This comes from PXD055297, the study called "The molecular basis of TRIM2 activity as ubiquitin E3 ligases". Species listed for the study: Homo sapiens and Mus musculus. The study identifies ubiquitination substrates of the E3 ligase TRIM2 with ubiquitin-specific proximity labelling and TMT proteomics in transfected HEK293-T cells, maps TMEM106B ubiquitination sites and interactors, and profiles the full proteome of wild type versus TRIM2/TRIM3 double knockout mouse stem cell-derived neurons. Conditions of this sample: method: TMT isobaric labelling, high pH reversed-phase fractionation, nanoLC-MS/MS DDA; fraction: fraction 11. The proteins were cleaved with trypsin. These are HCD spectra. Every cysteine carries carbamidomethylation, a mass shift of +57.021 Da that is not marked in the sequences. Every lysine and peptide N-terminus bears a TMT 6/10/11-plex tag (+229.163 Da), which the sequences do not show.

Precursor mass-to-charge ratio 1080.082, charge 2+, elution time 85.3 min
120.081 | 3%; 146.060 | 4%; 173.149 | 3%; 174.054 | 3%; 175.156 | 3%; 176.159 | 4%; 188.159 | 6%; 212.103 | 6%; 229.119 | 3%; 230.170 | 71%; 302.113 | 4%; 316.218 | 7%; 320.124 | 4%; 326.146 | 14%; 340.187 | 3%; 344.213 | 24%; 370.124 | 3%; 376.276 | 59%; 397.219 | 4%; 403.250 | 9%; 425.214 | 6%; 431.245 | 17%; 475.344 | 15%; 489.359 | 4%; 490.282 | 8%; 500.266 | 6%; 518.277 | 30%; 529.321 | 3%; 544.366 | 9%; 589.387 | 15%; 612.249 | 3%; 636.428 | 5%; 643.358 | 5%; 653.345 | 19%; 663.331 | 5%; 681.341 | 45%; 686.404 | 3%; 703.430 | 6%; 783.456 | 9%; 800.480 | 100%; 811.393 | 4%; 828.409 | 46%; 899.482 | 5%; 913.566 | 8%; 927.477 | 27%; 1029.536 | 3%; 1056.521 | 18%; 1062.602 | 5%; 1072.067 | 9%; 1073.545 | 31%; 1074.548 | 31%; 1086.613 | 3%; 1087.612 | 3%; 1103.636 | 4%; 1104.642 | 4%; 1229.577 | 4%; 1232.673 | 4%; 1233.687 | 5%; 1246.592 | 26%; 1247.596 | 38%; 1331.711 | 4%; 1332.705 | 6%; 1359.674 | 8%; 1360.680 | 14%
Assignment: NSSYFVEW(+3.99)IPNNVK
How sure: 90%
Formula: C94[13C]8H153N21[15N]2O28 | Calculated monoisotopic mass: 2158.1464 Da | Cleavages seen: 13 of 13
Ions assigned:
120.081 | 3% imm F; 146.060 | 4% ?; 173.149 | 3% ?; 174.054 | 3% ?; 175.156 | 3% ?; 176.159 | 4% ?; 188.159 | 6% ?; 212.103 | 6% PN internal; 229.119 | 3% VE internal; 230.170 | 71% whole tag; 302.113 | 4% EW(+3.99)-H2O internal; 316.218 | 7% a1+; 320.124 | 4% EW(+3.99) internal; 326.146 | 14% PNN internal; 340.187 | 3% ?; 344.213 | 24% b1+; 370.124 | 3% ?; 376.276 | 59% y1+; 397.219 | 4% ?; 403.250 | 9% a2+; 425.214 | 6% PNNV internal; 431.245 | 17% b2+; 475.344 | 15% y2+; 489.359 | 4% ?; 490.282 | 8% a3+; 500.266 | 6% b3-H2O+; 518.277 | 30% b3+; 529.321 | 3% ?; 544.366 | 9% ?; 589.387 | 15% y3+; 612.249 | 3% ?; 636.428 | 5% ?; 643.358 | 5% ?; 653.345 | 19% a4+; 663.331 | 5% b4-H2O+; 681.341 | 45% b4+; 686.404 | 3% y4-NH3+; 703.430 | 6% y4+; 783.456 | 9% y5-NH3+; 800.480 | 100% y5+; 811.393 | 4% ?; 828.409 | 46% b5+; 899.482 | 5% a6+; 913.566 | 8% y6+; 927.477 | 27% b6+; 1029.536 | 3% ?; 1056.521 | 18% b7+; 1062.602 | 5% ?; 1072.067 | 9% ?; 1073.545 | 31% ?; 1074.548 | 31% ?; 1086.613 | 3% y7-NH3+; 1087.612 | 3% y7-NH3+ isotope; 1103.636 | 4% y7+; 1104.642 | 4% y7+ isotope; 1229.577 | 4% b8-NH3+; 1232.673 | 4% y8+; 1233.687 | 5% y8+ isotope; 1246.592 | 26% b8+; 1247.596 | 38% b8+ isotope; 1331.711 | 4% ?; 1332.705 | 6% ?; 1359.674 | 8% b9+; 1360.680 | 14% ?